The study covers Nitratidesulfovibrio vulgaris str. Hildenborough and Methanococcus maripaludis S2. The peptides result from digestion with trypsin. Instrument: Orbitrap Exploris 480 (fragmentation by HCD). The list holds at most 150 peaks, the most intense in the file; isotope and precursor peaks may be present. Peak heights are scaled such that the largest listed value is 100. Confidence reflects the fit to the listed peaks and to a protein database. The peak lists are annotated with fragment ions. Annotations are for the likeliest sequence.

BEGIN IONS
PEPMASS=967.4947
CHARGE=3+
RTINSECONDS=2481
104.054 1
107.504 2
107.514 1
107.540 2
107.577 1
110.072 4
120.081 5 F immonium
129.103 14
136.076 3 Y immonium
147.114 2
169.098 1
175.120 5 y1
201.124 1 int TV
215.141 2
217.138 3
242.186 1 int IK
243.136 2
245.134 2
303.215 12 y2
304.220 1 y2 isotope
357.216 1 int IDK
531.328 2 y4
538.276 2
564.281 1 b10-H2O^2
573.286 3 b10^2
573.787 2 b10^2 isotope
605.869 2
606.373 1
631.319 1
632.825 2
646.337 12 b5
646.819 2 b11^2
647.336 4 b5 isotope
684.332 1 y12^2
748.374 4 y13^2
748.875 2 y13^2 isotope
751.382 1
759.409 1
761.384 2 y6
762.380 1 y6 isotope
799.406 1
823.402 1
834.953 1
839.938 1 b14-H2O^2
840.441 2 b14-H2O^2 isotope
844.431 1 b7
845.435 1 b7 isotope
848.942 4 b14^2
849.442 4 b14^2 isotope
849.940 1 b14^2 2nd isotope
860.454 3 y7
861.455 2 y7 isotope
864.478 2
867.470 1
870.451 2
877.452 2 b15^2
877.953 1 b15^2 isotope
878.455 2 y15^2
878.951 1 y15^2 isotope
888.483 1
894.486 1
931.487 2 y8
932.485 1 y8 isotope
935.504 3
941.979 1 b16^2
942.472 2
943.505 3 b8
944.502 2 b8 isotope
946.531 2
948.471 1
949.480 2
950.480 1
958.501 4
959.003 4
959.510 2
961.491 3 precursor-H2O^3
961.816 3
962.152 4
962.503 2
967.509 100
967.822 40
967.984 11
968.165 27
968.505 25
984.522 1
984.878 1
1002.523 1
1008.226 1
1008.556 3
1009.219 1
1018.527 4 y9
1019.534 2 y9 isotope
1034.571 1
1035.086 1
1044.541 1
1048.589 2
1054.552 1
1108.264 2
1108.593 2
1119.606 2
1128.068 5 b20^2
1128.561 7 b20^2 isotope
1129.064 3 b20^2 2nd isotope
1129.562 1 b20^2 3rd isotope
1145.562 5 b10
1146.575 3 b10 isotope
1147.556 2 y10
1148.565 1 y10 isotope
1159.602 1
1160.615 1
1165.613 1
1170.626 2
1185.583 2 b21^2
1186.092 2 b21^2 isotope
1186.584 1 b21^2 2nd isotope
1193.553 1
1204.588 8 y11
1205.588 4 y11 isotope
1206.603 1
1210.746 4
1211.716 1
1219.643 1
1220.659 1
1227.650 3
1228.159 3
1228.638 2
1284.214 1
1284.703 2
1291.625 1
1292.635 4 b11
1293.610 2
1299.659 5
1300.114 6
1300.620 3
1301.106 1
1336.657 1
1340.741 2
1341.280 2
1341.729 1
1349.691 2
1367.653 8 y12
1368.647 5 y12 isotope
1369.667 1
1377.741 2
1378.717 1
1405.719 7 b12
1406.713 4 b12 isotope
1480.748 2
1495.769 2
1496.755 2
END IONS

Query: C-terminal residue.
It is arginine (R).

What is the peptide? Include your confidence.
FLRNDPTVSDFIKYGESAVDDIDKR
ID confidence: almost certain, 99%
Competing matches: none close